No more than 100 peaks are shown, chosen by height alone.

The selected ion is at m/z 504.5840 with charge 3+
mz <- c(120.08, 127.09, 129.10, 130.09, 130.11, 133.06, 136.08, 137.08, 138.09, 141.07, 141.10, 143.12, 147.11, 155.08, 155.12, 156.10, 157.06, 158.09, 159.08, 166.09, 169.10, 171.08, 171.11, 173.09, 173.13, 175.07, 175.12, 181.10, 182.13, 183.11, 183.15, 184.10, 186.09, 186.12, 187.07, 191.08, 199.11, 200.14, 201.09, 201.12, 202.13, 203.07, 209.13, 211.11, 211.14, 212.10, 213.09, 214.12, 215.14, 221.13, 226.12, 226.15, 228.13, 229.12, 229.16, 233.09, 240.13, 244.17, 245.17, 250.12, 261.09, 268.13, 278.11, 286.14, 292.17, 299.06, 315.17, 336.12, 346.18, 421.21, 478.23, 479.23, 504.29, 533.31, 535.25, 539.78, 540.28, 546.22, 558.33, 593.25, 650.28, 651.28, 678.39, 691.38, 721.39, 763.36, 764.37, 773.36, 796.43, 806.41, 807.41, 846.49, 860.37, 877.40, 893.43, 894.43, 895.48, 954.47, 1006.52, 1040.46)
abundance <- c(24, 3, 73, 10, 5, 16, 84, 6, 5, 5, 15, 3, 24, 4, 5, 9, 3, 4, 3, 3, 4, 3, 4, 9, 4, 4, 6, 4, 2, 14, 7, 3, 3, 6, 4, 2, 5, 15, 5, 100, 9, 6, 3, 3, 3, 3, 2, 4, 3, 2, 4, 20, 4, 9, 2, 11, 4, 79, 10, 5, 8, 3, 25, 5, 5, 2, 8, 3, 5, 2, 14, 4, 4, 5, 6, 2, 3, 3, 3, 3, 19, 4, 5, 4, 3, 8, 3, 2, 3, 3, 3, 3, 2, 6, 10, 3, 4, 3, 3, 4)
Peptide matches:
1) DLYNIGDYKADPK (98%)
Theoretical neutral mass: 1510.7304 Da
Bond coverage: 7 of 12
Measured neutral mass: 1510.730 Da
Stretches of unproven order: D1-L2, Y3-N4, G6-D7, K9-D11
Ions assigned: a(2) 201.12; immonium Y 136.08; y(2) 244.17; y(1)-H2O 129.10; y(1) 147.11; y(2)-H2O 226.15; int(DYKA) 478.23; y(1)-NH3 130.09; y(8) 893.43; y(2) M+1 245.17; b(2) 229.12; a(2) M+1 202.13; int(KAD) 315.17; immonium Y M+1 137.08; y(1)-H2O M+1 130.11; int(IGD) 286.14; int(DYKA) M+1 479.23; int(GDY) 336.12; y(6) 721.39; b(2)-H2O 211.11; y(8) M+1 894.43; y(5) 558.33; y(9) 1006.52; b(7)-H2O 773.36

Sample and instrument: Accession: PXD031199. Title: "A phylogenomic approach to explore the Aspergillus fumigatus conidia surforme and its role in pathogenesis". Sample conditions: material: conidial surface peptides (trypsin shaving); medium: potato dextrose agar. Proteolytic enzyme: trypsin. The measurements were made on Q Exactive HF.